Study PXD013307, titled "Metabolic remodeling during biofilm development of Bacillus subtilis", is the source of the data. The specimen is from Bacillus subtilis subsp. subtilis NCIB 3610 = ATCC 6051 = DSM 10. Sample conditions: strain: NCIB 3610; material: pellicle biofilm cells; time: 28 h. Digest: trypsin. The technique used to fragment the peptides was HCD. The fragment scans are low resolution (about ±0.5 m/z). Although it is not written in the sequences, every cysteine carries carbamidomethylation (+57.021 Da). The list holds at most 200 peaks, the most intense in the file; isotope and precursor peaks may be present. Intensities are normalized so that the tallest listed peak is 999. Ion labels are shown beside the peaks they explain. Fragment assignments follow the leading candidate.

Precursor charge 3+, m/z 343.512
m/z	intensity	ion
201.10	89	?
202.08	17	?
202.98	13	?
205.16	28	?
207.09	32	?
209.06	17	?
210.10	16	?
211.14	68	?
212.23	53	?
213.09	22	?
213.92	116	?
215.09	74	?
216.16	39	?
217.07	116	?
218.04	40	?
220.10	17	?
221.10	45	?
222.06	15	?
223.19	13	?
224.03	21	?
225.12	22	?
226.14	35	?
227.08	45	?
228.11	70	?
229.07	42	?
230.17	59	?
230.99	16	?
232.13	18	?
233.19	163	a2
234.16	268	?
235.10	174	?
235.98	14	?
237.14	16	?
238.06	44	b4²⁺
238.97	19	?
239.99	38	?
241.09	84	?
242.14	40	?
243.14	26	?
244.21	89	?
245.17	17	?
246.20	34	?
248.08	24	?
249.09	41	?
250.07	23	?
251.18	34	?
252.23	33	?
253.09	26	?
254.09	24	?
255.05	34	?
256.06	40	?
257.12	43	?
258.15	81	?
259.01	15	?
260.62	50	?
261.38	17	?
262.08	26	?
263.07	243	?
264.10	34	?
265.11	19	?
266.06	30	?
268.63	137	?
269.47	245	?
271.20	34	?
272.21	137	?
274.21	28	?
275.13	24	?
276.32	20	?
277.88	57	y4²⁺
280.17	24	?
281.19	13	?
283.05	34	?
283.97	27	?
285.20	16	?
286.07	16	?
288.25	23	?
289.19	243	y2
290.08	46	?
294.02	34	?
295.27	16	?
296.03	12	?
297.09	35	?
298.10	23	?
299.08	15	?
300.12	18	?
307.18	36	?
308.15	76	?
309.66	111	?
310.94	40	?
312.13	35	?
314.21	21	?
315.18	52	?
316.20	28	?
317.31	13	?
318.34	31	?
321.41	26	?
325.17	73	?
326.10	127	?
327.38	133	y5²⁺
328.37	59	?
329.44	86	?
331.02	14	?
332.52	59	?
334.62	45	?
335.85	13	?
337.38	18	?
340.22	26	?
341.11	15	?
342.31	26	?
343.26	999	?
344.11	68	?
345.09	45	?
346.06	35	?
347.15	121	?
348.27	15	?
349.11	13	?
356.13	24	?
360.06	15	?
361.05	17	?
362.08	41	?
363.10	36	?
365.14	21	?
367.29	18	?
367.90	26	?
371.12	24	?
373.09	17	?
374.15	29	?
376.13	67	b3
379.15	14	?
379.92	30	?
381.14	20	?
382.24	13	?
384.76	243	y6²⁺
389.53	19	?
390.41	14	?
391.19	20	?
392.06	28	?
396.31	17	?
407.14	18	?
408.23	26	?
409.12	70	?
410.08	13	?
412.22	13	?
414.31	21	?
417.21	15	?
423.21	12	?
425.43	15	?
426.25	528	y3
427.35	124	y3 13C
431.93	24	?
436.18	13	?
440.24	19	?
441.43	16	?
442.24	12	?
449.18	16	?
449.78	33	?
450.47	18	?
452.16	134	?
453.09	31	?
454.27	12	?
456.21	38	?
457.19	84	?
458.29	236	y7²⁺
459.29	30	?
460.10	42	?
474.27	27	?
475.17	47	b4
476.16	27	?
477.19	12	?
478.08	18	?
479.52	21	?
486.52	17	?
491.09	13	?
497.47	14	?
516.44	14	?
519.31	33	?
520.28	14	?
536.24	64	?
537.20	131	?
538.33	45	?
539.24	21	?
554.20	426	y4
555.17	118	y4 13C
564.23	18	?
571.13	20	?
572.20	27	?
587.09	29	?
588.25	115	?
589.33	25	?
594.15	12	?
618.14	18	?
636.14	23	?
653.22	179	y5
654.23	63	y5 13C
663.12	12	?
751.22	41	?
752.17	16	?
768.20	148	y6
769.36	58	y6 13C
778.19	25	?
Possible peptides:
- LFDVQHNR	0.90
Molecular formula: C45H69N15O13 | Calculated mass: 1027.5199 Da | Bond coverage: 6 of 7 | Order taken from the database: N7-R8